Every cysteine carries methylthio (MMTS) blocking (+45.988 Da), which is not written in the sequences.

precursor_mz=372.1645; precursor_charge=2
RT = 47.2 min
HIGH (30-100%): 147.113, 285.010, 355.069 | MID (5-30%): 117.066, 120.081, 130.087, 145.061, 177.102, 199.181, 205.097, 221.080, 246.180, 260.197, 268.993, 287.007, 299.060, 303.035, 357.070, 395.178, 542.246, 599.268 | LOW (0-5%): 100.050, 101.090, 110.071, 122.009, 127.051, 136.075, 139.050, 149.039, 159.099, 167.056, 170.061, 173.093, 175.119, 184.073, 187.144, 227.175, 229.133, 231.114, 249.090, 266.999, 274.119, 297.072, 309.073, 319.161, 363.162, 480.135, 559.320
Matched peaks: 117.066: a2 | 120.081: F immonium | 127.051: b2-H2O | 130.087: y1-NH3 | 145.061: b2 | 147.113: y1 | 184.073: b3-H2O | 246.180: y2 | 363.162: precursor-H2O++ | 395.178: y3 | 480.135: b5-H2O | 542.246: y4 | 599.268: y5
Assignment: GSGFCVK (high, 99%)
Modifications: only the fixed ones | Molecular formula: C31H50N8O9S2 | Calculated monoisotopic mass: 742.3142 Da | Precursor mass error: +0.3 ppm | Intensity explained: 35% | Bonds covered: 5 of 6 | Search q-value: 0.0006 | Stretches of unproven order: G1-S2

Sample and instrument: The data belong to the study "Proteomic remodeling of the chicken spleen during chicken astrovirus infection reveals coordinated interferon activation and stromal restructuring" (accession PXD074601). Material from Gallus gallus was analysed. Conditions of this sample: strain: specific-pathogen-free White Leghorn; material: spleen; time: 4 days post-infection. Digestion was done with trypsin. Instrument for these spectra: Q Exactive.